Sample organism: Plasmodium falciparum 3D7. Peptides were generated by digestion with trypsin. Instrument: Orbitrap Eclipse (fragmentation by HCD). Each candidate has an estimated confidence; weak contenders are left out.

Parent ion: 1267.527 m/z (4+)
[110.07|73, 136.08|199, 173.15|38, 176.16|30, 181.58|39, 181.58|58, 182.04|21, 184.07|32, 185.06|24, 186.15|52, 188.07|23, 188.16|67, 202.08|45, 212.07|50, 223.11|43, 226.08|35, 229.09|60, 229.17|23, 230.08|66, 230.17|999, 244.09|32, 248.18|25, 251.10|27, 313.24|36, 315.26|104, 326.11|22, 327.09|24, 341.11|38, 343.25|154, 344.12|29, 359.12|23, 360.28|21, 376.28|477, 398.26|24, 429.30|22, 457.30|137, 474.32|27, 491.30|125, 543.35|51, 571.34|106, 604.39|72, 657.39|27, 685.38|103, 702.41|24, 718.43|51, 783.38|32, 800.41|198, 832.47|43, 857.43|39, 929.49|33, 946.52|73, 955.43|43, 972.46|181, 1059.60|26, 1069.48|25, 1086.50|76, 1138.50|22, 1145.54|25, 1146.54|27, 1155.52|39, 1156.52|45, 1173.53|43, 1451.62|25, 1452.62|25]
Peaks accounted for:
- 376.28: y1 +K(tmt)
- 491.30: y2 +D
- 604.39: y3 +L
- 718.43: y4 +N
- 832.47: y5 +N
- 946.52: y6 +N
- 1059.60: y7 +I
- 343.25: b1 +(tmt)-L
- 457.30: b2 +N
- 571.34: b3 +N
- 685.38: b4 +N
- 800.41: b5 +D
- 857.43: b6 +G
- 972.46: b7 +D
- 1086.50: b8 +N
- 1173.53: b9 +S
- 1451.62: b11 +YD
- 929.49: y6-NH3
- 783.38: b5-NH3
- 955.43: b7-NH3
- 1069.48: b8-NH3
- 1155.52: b9-H2O
- 315.26: a1
- 429.30: a2
- 543.35: a3
- 657.39: a4
- 1145.54: a9
- 184.07: internal NS-H2O
- 202.08: internal NS
- 223.11: internal SY-CO
- 226.08: internal NE-H2O
- 229.09: internal NN
- 230.08: internal ND
- 244.09: internal NE
- 251.10: internal SY
- 341.11: internal DNE-H2O
- 344.12: internal NND
- 359.12: internal DNE
- 110.07: Imm-H
- 136.08: Imm-Y
- 230.17: whole tag
- 1146.54: a9 13C
- 1156.52: b9-H2O 13C
- 1452.62: b11 13C
Peptide candidates:
* (tmt)-LNNNDGDNSYDNENDM(ox)INNDYNERHS(ph)GNNS(ph)YINNNLDK(tmt)	30%
* (tmt)-LNNNDGDNSYDNENDM(ox)INNDY(ph)NERHS(ph)GNNSYINNNLDK(tmt)	15%
* (tmt)-LNNNDGDNSYDNENDM(ox)INNDY(ph)NERHSGNNS(ph)YINNNLDK(tmt)	15%
* (tmt)-LNNNDGDNSYDNENDM(ox)INNDYNERHS(ph)GNNSY(ph)INNNLDK(tmt)	10%
Precursor neutral mass: 5066.079 Da